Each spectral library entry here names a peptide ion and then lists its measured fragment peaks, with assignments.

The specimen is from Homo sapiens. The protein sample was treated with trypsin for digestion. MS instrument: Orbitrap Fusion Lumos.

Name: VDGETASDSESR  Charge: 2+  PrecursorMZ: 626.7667
129.102/100  169.804/122  172.270/132  185.232/125  187.107/258 [a2]
215.103/418 [b2]  244.092/147  272.124/195 [b3]  272.631/171  324.879/149
355.162/215  478.228/233 [y4]  511.908/302  680.285/732 [y6]  751.317/619 [y7]
766.855/702  852.370/999 [y8]  1038.432/585 [y10]  1153.459/501 [y11]
Assignment confidence: high, 99%

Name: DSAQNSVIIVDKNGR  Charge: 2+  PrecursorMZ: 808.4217
142.156/137  146.880/119  149.125/718  149.163/466  149.173/233
175.118/478 [y1]  178.246/143  213.086/420  293.325/173  308.370/165
322.186/999  437.212/175  445.135/579  474.282/280 [y4]  550.296/196
555.222/385  589.301/279 [y5]  663.380/441  688.370/224 [y6]  743.362/258
790.415/225  791.381/488  801.460/256 [y7]  914.534/575 [y8]  1100.646/226 [y10]
1214.681/283 [y11]
Assignment confidence: high, 99%

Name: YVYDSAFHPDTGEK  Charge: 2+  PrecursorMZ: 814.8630
136.075/725 [immonium Y]  147.112/165 [y1]  175.120/58  226.118/54  235.106/74
235.144/999 [a2]  258.144/61 [y2-H2O]  262.139/222  263.102/166  263.138/366 [b2]
272.171/383  279.097/65 [int YD]  300.155/107  320.122/105  333.176/96 [y3]
348.123/76  389.144/277  407.155/312  409.207/304  434.225/318 [y4]
496.241/180  500.202/71  508.222/72  526.225/63  544.301/73
553.261/257  554.230/62  560.321/63  570.322/74  628.280/83
646.304/987 [y6]  669.255/61  683.796/116 [y12++]  684.308/91  693.302/78
700.328/469  721.296/203  765.345/94 [y7-H2O]  783.357/278 [y7]  797.347/210
798.156/60  798.334/80  825.868/68  930.430/191 [y8]  1001.470/140 [y9]
1088.505/231 [y10]  1121.585/66  1203.525/304 [y11]  1348.560/125 [y12-H2O]  1366.583/462 [y12]
Assignment confidence: high, 99%